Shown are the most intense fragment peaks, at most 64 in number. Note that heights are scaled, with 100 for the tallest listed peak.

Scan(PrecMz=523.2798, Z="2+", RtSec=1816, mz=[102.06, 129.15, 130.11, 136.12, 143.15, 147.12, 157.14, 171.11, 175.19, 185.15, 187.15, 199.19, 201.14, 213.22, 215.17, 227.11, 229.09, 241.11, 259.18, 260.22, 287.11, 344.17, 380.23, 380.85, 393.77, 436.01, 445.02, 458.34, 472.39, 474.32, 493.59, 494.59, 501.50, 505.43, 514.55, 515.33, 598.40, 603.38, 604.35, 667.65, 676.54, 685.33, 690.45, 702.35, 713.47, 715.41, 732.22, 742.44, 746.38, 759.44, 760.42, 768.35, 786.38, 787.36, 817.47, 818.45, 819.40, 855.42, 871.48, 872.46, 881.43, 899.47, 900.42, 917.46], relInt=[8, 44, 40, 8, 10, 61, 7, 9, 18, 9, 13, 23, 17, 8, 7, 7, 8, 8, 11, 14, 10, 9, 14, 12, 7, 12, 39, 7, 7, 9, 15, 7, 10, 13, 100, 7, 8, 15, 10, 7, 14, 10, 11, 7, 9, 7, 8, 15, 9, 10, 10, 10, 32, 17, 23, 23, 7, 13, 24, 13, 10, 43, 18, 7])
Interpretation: EEEIERLK 40%; or EEAQNLTLK 20%
Measured neutral mass: 1044.545 Da
Labelled peaks (first sequence):
| m/z | ion |
|---|---|
| 514.55 | prec-H2O++ |
| 147.12 | y1+ |
| 129.15 | y1-H2O+ |
| 899.47 | b7+ |
| 786.38 | b6+ |
| 871.48 | a7+ |
| 900.42 | b7+ iso1 |
| 787.36 | b6+ iso1 |
| 260.22 | y2+ |
| 259.18 | b2+ |
| 768.35 | b6-H2O+ |
| 881.43 | b7-H2O+ |
| 241.11 | b2-H2O+ |
| 102.06 | a1+ |

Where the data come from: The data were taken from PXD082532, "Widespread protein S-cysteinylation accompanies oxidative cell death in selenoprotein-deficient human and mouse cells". The study covers Homo sapiens and Mus musculus. Proteolysis was carried out with trypsin. For these measurements the instrument was Orbitrap Fusion Lumos and fragmentation was done by HCD. Fragment tolerance: 0.5 m/z.